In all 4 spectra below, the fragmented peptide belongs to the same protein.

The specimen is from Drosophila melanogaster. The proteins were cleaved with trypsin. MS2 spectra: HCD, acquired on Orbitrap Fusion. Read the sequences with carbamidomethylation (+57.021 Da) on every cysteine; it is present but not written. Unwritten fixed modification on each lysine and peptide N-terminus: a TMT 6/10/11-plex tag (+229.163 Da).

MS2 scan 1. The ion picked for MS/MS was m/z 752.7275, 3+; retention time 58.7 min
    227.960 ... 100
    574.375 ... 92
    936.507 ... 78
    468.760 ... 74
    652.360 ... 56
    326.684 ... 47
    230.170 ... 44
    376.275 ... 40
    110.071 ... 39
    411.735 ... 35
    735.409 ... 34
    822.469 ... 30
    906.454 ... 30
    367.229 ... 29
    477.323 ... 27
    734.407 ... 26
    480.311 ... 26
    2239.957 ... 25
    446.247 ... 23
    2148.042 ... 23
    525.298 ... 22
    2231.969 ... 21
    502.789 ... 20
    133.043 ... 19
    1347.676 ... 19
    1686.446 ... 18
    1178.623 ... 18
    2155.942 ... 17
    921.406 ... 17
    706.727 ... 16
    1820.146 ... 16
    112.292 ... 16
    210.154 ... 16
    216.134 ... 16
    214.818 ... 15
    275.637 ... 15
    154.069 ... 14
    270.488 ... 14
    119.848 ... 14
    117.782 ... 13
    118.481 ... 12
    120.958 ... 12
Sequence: HLGDLGNIEATGDCPTK, 99%
Peak annotations: 376.275 = y1+, 477.323 = y2+, 574.375 = y3+, 734.407 = y4+, 906.454 = y6+, 367.229 = b1+, 480.311 = b2+, 652.360 = b4+, 326.684 = b4++, 822.469 = b6+, 411.735 = b6++, 936.507 = b7+, 468.760 = b7++, 525.298 = b8++, 1178.623 = b9+, 110.071 = imm. H, 133.043 = imm. C(cam), 230.170 = intact tag

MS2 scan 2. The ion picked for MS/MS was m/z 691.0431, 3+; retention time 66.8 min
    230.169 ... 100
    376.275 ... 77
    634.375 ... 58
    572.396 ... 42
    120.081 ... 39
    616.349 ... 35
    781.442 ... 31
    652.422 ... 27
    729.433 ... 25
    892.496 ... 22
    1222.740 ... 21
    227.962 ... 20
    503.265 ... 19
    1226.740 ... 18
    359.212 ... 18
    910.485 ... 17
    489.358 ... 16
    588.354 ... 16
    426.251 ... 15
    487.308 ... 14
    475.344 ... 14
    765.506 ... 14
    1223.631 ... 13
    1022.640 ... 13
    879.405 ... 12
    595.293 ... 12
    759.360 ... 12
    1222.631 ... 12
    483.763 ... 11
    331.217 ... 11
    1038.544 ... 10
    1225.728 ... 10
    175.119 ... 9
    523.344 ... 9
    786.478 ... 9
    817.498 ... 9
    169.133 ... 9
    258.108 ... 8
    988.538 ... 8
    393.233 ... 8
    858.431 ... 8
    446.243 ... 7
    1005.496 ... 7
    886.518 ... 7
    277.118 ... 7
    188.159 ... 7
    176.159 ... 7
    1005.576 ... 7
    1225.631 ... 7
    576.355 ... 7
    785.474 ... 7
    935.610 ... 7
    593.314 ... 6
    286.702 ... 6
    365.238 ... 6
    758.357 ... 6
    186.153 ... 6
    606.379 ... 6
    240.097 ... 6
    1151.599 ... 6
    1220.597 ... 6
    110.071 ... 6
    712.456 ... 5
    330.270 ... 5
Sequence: GTVFFEQESSGTPVK, 99%
Peak annotations: 376.275 = y1+, 475.344 = y2+, 572.396 = y3+, 286.702 = y3++, 817.498 = y6+, 487.308 = b3+, 634.375 = b4+, 781.442 = b5+, 910.485 = b6+, 1038.544 = b7+, 712.456 = y5-H2O+, 886.518 = y7-H2O+, 606.379 = a4+, 120.081 = imm. F, 230.169 = intact tag

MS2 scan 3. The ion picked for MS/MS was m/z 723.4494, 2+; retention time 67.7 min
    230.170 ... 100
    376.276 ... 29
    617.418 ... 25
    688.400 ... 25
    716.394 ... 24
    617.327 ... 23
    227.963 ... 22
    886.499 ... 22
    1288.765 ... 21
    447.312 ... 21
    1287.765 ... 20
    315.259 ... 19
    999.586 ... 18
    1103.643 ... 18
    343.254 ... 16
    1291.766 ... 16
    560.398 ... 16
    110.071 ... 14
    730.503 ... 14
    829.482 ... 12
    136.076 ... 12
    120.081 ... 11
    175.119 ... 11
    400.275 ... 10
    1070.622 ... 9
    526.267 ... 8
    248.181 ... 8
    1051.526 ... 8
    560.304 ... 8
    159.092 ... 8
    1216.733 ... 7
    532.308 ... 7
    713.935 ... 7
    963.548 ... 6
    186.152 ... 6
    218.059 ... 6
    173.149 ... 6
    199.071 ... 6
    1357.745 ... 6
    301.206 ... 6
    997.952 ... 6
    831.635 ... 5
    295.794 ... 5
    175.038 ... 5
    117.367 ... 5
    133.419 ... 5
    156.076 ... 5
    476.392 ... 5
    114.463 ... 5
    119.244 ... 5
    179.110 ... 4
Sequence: IGCGVIGIAK, 99%
Peak annotations: 376.276 = y1+, 447.312 = y2+, 560.398 = y3+, 617.418 = y4+, 730.503 = y5+, 1103.643 = y9+, 343.254 = b1+, 400.275 = b2+, 560.304 = b3+, 617.327 = b4+, 716.394 = b5+, 829.482 = b6+, 886.499 = b7+, 999.586 = b8+, 1070.622 = b9+, 315.259 = a1+, 532.308 = a3+, 688.400 = a5+, 218.059 = GC internal, 230.170 = intact tag

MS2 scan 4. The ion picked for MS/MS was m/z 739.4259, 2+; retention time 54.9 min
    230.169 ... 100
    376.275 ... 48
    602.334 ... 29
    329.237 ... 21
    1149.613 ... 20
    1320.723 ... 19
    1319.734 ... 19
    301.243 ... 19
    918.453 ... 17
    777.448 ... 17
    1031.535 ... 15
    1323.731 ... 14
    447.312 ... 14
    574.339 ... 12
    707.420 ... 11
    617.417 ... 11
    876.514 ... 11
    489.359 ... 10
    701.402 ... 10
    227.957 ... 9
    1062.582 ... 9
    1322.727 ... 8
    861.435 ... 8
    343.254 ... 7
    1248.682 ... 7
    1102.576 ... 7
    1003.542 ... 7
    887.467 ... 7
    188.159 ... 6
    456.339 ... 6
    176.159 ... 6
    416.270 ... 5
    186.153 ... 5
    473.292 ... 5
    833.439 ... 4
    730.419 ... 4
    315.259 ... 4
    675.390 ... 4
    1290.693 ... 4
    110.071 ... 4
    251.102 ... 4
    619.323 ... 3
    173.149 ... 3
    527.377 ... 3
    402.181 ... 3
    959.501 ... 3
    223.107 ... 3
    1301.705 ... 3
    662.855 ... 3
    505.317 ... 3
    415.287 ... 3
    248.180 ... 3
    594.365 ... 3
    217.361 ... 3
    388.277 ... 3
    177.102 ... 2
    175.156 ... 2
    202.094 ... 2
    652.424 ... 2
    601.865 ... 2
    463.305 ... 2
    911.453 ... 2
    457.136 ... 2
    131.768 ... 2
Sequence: VSGEVCGLAK, 99%
Peak annotations: 376.275 = y1+, 447.312 = y2+, 617.417 = y4+, 777.448 = y5+, 876.514 = y6+, 1062.582 = y8+, 1149.613 = y9+, 329.237 = b1+, 416.270 = b2+, 473.292 = b3+, 602.334 = b4+, 701.402 = b5+, 861.435 = b6+, 918.453 = b7+, 1031.535 = b8+, 1102.576 = b9+, 301.243 = a1+, 388.277 = a2+, 574.339 = a4+, 833.439 = a6+, 1003.542 = a8+, 730.419 = p-H2O++, 402.181 = CGLA internal, 230.169 = intact tag

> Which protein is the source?
Superoxide dismutase [Cu-Zn] (Sod1, P61851).

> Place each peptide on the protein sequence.
GTVFFEQESSGTPVK (15-29), VSGEVCGLAK (30-39), HLGDLGNIEATGDCPTK (79-95), IGCGVIGIAK (143-152).

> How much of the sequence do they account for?
52 of 153 residues covered (34%).